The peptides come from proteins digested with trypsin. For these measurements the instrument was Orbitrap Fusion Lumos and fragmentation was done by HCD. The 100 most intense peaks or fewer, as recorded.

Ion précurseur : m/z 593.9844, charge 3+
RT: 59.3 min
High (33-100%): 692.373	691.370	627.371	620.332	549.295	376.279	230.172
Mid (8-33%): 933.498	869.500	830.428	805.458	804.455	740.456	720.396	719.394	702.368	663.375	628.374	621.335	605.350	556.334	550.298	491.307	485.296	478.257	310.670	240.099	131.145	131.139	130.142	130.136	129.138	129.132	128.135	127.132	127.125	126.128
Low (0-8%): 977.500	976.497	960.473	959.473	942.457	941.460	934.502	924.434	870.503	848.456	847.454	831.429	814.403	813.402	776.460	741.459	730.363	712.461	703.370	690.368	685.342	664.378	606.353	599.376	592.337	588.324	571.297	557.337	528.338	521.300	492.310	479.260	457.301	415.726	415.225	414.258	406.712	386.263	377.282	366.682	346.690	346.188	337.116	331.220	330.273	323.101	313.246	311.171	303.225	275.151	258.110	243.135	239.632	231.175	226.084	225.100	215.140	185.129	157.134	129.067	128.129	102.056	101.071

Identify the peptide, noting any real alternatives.
[TMT6plex]-TM[Oxidation]AAAIEQNNDK[TMT6plex]
P(correct): 99%

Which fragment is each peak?
376.28 y1; 491.31 y2; 605.35 y3; 719.39 y4; 847.45 y5; 976.50 y6; 331.22 b1; 478.26 b2; 549.30 b3; 620.33 b4; 691.37 b5; 804.46 b6; 933.50 b7; 588.32 y3-NH3; 702.37 y4-NH3; 830.43 y5-NH3; 415.23 y5-H2O^2; 959.47 y6-NH3; 414.26 b2-CH4SO; 485.30 b3-CH4SO; 556.33 b4-CH4SO; 627.37 b5-CH4SO; 740.46 b6-CH4SO; 869.50 b7-CH4SO; 303.23 a1; 521.30 a3; 592.34 a4; 663.38 a5; 776.46 a6; 157.13 AI-CO internal; 185.13 AI internal; 215.14 IE-CO internal; 240.10 EQ-H2O internal; 243.14 IE internal; 258.11 EQ internal; 101.07 imm(Q); 102.06 imm(E); 230.17 intact tag; 126.13 reporter; 127.13 reporter; 127.13 reporter; 128.13 reporter; 128.14 reporter; 129.13 reporter; 129.14 reporter; 130.14 reporter; 130.14 reporter; 131.14 reporter; 131.15 reporter; 231.18 intact tag isotope; 377.28 y1 isotope; 415.73 y5-H2O^2 isotope; 479.26 b2 isotope; 492.31 y2 isotope; 550.30 b3 isotope; 557.34 b4-CH4SO isotope; 606.35 y3 isotope; 621.34 b4 isotope; 628.37 b5-CH4SO isotope; 664.38 a5 isotope; 692.37 b5 isotope; 703.37 y4-NH3 isotope; 720.40 y4 isotope; 741.46 b6-CH4SO isotope; 805.46 b6 isotope; 831.43 y5-NH3 isotope; 848.46 y5 isotope; 870.50 b7-CH4SO isotope; 934.50 b7 isotope; 960.47 y6-NH3 isotope; 977.50 y6 isotope

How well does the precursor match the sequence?
Error +4.2 ppm vs. calculated m/z 593.9819.

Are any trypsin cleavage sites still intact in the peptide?
Zero.